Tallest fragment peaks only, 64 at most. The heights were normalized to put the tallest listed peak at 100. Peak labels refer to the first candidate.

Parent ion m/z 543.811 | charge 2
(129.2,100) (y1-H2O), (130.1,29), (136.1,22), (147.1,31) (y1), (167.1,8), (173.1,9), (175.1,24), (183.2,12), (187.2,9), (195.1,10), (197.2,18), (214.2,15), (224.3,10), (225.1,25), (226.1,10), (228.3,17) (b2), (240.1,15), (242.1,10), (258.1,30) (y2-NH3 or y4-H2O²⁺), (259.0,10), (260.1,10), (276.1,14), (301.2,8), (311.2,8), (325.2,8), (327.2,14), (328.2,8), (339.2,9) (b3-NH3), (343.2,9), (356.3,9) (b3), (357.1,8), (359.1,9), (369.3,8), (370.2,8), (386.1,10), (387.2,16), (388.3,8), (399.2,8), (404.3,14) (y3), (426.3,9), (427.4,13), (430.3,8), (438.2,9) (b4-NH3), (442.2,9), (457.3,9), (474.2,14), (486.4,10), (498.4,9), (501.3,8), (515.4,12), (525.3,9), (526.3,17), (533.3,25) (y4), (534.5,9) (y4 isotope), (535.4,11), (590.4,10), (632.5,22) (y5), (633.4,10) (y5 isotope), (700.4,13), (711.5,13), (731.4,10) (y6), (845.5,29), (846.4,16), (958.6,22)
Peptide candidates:
  [Acetyl]-QGKVVEEKK (confidence 98%)
Modified residues: acetylation on the N-terminus
Molecular formula: C47H83N13O16
Matched intensity: 32%

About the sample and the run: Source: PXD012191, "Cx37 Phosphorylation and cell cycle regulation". Species sampled: Mus musculus. The study maps phosphorylation sites on connexin 37 that regulate growth arrest, proliferation or death. Rat insulinoma cells inducibly expressing mouse Cx37 were induced with doxycycline for 24 h, left untreated or treated with a PKC activator (phorbol ester) or a PKC inhibitor (bisindolylmaleimide), and Cx37 was immunoprecipitated for phosphosite mapping. What were the spectra measured on? Orbitrap Fusion Lumos. The fragment scans are low resolution (about ±0.5 m/z).